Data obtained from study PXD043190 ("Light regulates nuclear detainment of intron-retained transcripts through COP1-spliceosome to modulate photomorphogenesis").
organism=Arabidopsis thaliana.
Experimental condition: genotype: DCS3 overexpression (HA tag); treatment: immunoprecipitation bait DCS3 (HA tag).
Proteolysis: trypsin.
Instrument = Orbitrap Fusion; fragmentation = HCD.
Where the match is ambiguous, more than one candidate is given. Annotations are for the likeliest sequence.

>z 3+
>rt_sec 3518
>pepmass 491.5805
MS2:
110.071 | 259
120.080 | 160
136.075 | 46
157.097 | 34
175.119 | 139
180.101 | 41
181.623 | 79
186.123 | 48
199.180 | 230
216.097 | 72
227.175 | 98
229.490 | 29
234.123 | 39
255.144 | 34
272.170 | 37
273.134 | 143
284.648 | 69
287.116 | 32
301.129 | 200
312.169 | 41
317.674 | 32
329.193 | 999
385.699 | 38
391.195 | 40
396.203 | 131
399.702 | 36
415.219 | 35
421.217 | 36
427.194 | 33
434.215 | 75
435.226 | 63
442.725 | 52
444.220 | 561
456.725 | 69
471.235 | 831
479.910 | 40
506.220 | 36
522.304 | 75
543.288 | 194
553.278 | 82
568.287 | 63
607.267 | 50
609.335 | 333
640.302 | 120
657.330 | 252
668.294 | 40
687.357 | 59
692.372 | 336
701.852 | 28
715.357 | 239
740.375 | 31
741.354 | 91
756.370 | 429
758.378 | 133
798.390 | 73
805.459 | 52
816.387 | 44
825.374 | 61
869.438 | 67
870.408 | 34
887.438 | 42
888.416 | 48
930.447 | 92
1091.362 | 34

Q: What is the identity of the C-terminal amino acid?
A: Residue: arginine (R).

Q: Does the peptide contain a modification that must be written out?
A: No modifications to list.

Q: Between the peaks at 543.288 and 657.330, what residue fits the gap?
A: The observed gap, 114.042, agrees with the residue mass of asparagine (N), 114.043.

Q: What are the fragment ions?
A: 110.071 H immonium; 120.080 F immonium; 136.075 Y immonium; 175.119 y(1); 216.097 internal-TN; 255.144 y(2)-NH3; 272.170 y(2); 273.134 a(2); 284.648 b(5)²⁺; 301.129 b(2); 312.169 y(3)-NH3; 329.193 y(3); 396.203 b(3)-H2O; 399.702 b(7)-H2O²⁺; 427.194 y(4)-NH3; 444.220 y(4); 456.725 b(8)-H2O²⁺; 471.235 b(4); 543.288 y(5); 568.287 b(5); 640.302 y(6)-NH3; 657.330 y(6); 687.357 a(6); 715.357 b(6); 740.375 y(7)-H2O; 741.354 y(7)-NH3; 758.378 y(7); 798.390 b(7)-H2O; 887.438 y(8)-H2O; 888.416 y(8)-NH3; 930.447 b(8)

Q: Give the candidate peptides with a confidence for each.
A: HYLGPFTNVDGPR - 0.99

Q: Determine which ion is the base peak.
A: m/z 329.193 represents y(3), namely the last 3 residues (GPR), charge 1+.